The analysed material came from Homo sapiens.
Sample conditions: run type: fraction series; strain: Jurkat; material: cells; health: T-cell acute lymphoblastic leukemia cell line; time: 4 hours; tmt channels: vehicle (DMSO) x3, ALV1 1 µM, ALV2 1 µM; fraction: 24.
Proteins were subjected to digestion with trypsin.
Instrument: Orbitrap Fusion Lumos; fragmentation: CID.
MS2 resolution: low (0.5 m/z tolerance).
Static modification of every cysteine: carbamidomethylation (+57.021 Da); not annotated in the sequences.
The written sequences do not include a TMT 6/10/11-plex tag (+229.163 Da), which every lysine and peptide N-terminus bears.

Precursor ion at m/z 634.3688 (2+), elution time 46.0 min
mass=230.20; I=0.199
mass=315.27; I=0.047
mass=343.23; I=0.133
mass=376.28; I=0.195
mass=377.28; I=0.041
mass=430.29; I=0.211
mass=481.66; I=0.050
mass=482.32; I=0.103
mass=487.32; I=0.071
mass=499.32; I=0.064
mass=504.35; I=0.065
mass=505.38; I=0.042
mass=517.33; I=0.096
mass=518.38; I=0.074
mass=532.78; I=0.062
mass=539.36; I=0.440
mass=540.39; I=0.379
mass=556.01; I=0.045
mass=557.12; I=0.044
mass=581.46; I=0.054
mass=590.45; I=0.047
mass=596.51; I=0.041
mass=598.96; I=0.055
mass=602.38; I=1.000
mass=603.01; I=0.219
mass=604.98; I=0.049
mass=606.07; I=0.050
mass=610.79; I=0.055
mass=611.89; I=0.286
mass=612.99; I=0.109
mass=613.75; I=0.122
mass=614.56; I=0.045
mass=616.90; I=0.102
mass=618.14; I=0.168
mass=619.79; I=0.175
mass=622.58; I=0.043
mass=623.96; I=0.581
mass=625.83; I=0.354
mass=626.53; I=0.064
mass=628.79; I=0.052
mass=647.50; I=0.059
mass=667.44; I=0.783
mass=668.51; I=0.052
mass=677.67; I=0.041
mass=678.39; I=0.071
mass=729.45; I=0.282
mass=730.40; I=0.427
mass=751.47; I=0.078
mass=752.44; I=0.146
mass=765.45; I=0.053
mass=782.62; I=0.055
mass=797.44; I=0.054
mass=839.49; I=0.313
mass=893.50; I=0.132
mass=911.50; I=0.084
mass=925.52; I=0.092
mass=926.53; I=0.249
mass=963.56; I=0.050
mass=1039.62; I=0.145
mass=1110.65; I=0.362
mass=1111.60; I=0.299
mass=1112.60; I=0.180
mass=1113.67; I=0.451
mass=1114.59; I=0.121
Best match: ISSPDYK (fairly confident, 90%)
Molecular formula: C52[13C]8H96N10[15N]2O17 | Precursor mass error: +0.4 ppm | Cleavages seen: 5 of 6 | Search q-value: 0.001 | Protein: 6-phosphofructo-2-kinase/fructose-2,6-bisphosphatase 3 (PFKFB3, Q16875) | Species: Homo sapiens | Observed mass: 1266.723 Da | Stretches of unproven order: P4-D5
Assignments:
mass=230.20; I=0.199; id=n/a
mass=315.27; I=0.047; id=a1
mass=343.23; I=0.133; id=b1
mass=376.28; I=0.195; id=y1
mass=377.28; I=0.041; id=y1 isotope
mass=430.29; I=0.211; id=b2
mass=481.66; I=0.050; id=n/a
mass=482.32; I=0.103; id=n/a
mass=487.32; I=0.071; id=n/a
mass=499.32; I=0.064; id=b3-H2O
mass=504.35; I=0.065; id=n/a
mass=505.38; I=0.042; id=n/a
mass=517.33; I=0.096; id=b3
mass=518.38; I=0.074; id=n/a
mass=532.78; I=0.062; id=n/a
mass=539.36; I=0.440; id=y2
mass=540.39; I=0.379; id=n/a
mass=556.01; I=0.045; id=n/a
mass=557.12; I=0.044; id=n/a
mass=581.46; I=0.054; id=n/a
mass=590.45; I=0.047; id=n/a
mass=596.51; I=0.041; id=b4-H2O
mass=598.96; I=0.055; id=n/a
mass=602.38; I=1.000; id=n/a
mass=603.01; I=0.219; id=n/a
mass=604.98; I=0.049; id=n/a
mass=606.07; I=0.050; id=n/a
mass=610.79; I=0.055; id=n/a
mass=611.89; I=0.286; id=n/a
mass=612.99; I=0.109; id=n/a
mass=613.75; I=0.122; id=n/a
mass=614.56; I=0.045; id=n/a
mass=616.90; I=0.102; id=n/a
mass=618.14; I=0.168; id=n/a
mass=619.79; I=0.175; id=n/a
mass=622.58; I=0.043; id=n/a
mass=623.96; I=0.581; id=n/a
mass=625.83; I=0.354; id=prec-H2O 2+
mass=626.53; I=0.064; id=n/a
mass=628.79; I=0.052; id=n/a
mass=647.50; I=0.059; id=n/a
mass=667.44; I=0.783; id=n/a
mass=668.51; I=0.052; id=n/a
mass=677.67; I=0.041; id=n/a
mass=678.39; I=0.071; id=n/a
mass=729.45; I=0.282; id=b5
mass=730.40; I=0.427; id=n/a
mass=751.47; I=0.078; id=y4
mass=752.44; I=0.146; id=n/a
mass=765.45; I=0.053; id=n/a
mass=782.62; I=0.055; id=n/a
mass=797.44; I=0.054; id=n/a
mass=839.49; I=0.313; id=n/a
mass=893.50; I=0.132; id=n/a
mass=911.50; I=0.084; id=n/a
mass=925.52; I=0.092; id=y6
mass=926.53; I=0.249; id=n/a
mass=963.56; I=0.050; id=n/a
mass=1039.62; I=0.145; id=n/a
mass=1110.65; I=0.362; id=n/a
mass=1111.60; I=0.299; id=n/a
mass=1112.60; I=0.180; id=n/a
mass=1113.67; I=0.451; id=n/a
mass=1114.59; I=0.121; id=n/a